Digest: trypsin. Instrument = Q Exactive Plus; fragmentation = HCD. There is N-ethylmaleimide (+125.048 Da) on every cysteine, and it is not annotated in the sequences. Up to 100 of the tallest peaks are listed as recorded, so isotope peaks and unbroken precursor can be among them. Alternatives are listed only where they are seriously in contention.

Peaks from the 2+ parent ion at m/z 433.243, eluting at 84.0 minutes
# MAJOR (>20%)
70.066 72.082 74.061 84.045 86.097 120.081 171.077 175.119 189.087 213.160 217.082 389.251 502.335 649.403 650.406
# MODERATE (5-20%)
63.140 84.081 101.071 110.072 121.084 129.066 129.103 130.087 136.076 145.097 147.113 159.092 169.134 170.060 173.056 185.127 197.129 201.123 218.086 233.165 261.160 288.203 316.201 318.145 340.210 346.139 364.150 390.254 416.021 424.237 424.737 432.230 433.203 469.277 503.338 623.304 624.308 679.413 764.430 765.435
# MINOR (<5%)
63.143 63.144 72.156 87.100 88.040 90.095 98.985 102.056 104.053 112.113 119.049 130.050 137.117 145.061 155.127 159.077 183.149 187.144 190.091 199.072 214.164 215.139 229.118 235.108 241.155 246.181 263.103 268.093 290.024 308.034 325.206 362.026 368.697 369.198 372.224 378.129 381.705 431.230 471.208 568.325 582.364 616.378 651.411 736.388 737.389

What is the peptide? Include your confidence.
TDFLTLR
Posterior probability: 99%
Other contenders: nothing close

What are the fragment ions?
175.119: y1
288.203: y2
389.251: y3
502.335: y4
649.403: y5
325.206: y5^2
764.430: y6
217.082: b2
364.150: b3
372.224: y3-NH3
316.201: y5-H2O^2
199.072: b2-H2O
346.139: b3-H2O
74.061: a1
189.087: a2
424.237: precursor-H2O^2
187.144: int. LT-CO
197.129: int. LT-H2O
215.139: int. LT
233.165: int. FL-CO
235.108: int. DF-CO
261.160: int. FL
263.103: int. DF
86.097: imm L/I
88.040: imm D
120.081: imm F
87.100: imm L/I M+1
121.084: imm F M+1
190.091: a2 M+1
218.086: b2 M+1
390.254: y3 M+1
424.737: precursor-H2O^2 M+1
503.338: y4 M+1
650.406: y5 M+1
651.411: y5 M+2
765.435: y6 M+1

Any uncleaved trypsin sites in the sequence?
None present.

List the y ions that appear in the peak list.
y1, y2, y3, y4, y5 and y6.

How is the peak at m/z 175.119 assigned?
m/z 175.119 is labelled y1, which refers to the last residue (R), charge 1+.